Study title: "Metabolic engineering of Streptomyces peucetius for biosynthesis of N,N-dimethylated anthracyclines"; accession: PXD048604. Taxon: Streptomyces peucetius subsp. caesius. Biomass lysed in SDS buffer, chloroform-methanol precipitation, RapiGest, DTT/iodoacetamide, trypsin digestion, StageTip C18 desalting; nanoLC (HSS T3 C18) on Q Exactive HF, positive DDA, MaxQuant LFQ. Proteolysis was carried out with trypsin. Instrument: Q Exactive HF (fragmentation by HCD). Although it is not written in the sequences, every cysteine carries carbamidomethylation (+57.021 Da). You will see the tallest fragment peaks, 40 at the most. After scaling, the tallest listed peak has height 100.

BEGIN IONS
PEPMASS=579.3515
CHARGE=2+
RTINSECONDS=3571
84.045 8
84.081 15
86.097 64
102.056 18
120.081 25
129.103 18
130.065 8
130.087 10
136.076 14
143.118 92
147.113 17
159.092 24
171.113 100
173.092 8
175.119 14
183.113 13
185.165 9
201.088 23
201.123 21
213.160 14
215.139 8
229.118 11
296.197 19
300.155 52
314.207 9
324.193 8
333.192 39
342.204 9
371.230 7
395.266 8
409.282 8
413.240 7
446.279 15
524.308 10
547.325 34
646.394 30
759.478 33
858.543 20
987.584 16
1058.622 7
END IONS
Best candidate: VAEVLVTLWK [0.99]
Mods: none; Formula: C56H92N12O14; Theoretical neutral mass: 1156.6856 Da; Precursor mass error: +2.5 ppm; Matched intensity: 89%; Neutral mass: 1156.688 Da
Assignments: 84.045 -> imm. E-H2O | 84.081 -> imm. K-NH3 | 86.097 -> imm. L/I | 102.056 -> imm. E | 129.103 -> y1-H2O | 130.087 -> y1-NH3 | 143.118 -> a2 | 147.113 -> y1 | 159.092 -> imm. W | 171.113 -> b2 | 173.092 -> int AE-CO | 183.113 -> int VT-H2O | 185.165 -> int VL-CO | 201.088 -> int AE | 201.123 -> int VT | 213.160 -> int VL | 215.139 -> int TL | 229.118 -> int EV | 296.197 -> int LVT-H2O | 300.155 -> b3 | 314.207 -> int LVT | 324.193 -> int EVL-H2O | 333.192 -> y2 | 342.204 -> int EVL | 413.240 -> int AEVL | 446.279 -> y3 | 547.325 -> y4 | 646.394 -> y5 | 759.478 -> y6 | 858.543 -> y7 | 987.584 -> y8 | 1058.622 -> y9